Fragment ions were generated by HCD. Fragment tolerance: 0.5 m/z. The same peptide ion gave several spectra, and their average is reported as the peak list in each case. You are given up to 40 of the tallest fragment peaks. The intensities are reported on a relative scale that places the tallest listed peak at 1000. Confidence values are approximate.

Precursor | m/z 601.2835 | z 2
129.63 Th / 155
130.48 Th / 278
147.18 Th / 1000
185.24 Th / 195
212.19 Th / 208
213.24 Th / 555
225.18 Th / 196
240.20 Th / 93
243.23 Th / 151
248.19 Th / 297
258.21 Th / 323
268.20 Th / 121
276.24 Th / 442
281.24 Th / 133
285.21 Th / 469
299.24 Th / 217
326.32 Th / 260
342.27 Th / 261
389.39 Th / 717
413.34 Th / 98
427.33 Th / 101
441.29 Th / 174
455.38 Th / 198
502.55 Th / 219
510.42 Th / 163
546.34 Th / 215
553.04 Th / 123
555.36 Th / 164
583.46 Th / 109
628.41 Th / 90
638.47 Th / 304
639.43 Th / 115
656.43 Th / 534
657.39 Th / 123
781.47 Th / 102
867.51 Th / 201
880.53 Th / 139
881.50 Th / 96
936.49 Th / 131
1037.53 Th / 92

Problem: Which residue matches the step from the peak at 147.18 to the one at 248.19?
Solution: Here the gap is 101.01, a match for threonine (T) with its residue mass of 101.05.

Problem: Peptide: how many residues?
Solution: The peptide has 11 residues.

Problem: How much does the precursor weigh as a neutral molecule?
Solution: 1200.552 Da, the result of (m/z minus 1.00728) times 2.

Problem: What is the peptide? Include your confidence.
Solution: FHGVNTPNSTQ
Assignment confidence: 99%
Alternatives: n/a

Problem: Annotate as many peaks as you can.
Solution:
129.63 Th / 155 [none]
130.48 Th / 278 [none]
147.18 Th / 1000 [y1+]
185.24 Th / 195 [none]
212.19 Th / 208 [none]
213.24 Th / 555 [none]
225.18 Th / 196 [none]
240.20 Th / 93 [none]
243.23 Th / 151 [none]
248.19 Th / 297 [y2+]
258.21 Th / 323 [none]
268.20 Th / 121 [b2-NH3+]
276.24 Th / 442 [none]
281.24 Th / 133 [none]
285.21 Th / 469 [b2+]
299.24 Th / 217 [none]
326.32 Th / 260 [none]
342.27 Th / 261 [b3+]
389.39 Th / 717 [none]
413.34 Th / 98 [a4+]
427.33 Th / 101 [none]
441.29 Th / 174 [b4+]
455.38 Th / 198 [none]
502.55 Th / 219 [none]
510.42 Th / 163 [none]
546.34 Th / 215 [y5+]
553.04 Th / 123 [none]
555.36 Th / 164 [b5+]
583.46 Th / 109 [none]
628.41 Th / 90 [a6+]
638.47 Th / 304 [b6-H2O+]
639.43 Th / 115 [b6-H2O+ M+1]
656.43 Th / 534 [b6+]
657.39 Th / 123 [b6+ M+1]
781.47 Th / 102 [none]
867.51 Th / 201 [b8+]
880.53 Th / 139 [none]
881.50 Th / 96 [none]
936.49 Th / 131 [b9-H2O+]
1037.53 Th / 92 [b10-H2O+ or y10-NH3+]

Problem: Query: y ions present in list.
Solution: y1, y2 and y5.

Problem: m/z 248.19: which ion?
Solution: The ion at m/z 248.19 is y2+, corresponding to the last 2 residues (TQ), charge 1+.

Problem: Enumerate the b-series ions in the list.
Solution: b2, b3, b4, b5, b6 and b8.

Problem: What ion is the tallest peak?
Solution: m/z 147.18 is y1+: the last residue (Q), charge 1+.